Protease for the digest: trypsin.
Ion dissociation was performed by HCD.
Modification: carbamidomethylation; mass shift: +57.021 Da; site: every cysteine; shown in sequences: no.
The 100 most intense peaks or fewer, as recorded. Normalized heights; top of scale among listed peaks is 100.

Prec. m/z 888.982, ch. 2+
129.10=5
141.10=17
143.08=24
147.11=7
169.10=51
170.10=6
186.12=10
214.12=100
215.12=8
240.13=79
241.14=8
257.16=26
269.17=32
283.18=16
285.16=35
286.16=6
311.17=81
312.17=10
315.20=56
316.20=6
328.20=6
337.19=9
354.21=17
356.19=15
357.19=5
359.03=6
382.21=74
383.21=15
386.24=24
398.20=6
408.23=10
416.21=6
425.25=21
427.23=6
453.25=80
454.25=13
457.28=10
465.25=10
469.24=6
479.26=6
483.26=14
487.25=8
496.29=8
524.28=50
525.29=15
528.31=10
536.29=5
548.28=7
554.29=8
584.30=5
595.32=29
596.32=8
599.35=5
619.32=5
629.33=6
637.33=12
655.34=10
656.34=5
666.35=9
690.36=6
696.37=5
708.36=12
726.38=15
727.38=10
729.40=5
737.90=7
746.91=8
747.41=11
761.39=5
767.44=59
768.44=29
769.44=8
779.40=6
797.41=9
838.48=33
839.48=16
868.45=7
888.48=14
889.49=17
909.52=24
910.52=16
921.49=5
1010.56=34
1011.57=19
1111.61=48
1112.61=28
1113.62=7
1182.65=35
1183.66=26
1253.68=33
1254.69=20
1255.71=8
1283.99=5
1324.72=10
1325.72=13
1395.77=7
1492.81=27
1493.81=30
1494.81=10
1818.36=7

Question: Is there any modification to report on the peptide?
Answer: Negative.

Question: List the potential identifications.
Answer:
1. AAAAPAAAATTAAPAAAAAPAK - 99%

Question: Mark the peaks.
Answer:
129.10,y1-H2O
141.10,int(AP-CO)
143.08,b2
147.11,y1
169.10,int(AP)
170.10,int(AP) 13C
186.12,a3
214.12,b3
215.12,b3 13C
240.13,int(AAP)
241.14,int(AAP) 13C
257.16,a4
285.16,b4
286.16,b4 13C
311.17,int(AAAP)
312.17,int(AAAP) 13C
315.20,y3
316.20,y3 13C
354.21,a5
382.21,b5
383.21,b5 13C
386.24,y4
425.25,a6
453.25,b6
454.25,b6 13C
457.28,y5
483.26,int(PAAAAT)
496.29,a7
524.28,b7
525.29,b7 13C
528.31,y6
595.32,b8
596.32,b8 13C
599.35,y7
666.35,b9
737.90,y18-H2O(2+)
746.91,y18(2+)
747.41,y18(2+) 13C
767.44,y9
768.44,y9 13C
769.44,y9 13C2
838.48,y10
839.48,y10 13C
868.45,b11
909.52,y11
910.52,y11 13C
1010.56,y12
1011.57,y12 13C
1111.61,y13
1112.61,y13 13C
1113.62,y13 13C2
1182.65,y14
1183.66,y14 13C
1253.68,y15
1254.69,y15 13C
1324.72,y16
1325.72,y16 13C
1492.81,y18
1493.81,y18 13C
1494.81,y18 13C2

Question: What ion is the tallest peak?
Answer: That peak, m/z 214.12, is b3: the first 3 residues (AAA), charge 1+.

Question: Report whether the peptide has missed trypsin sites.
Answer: No.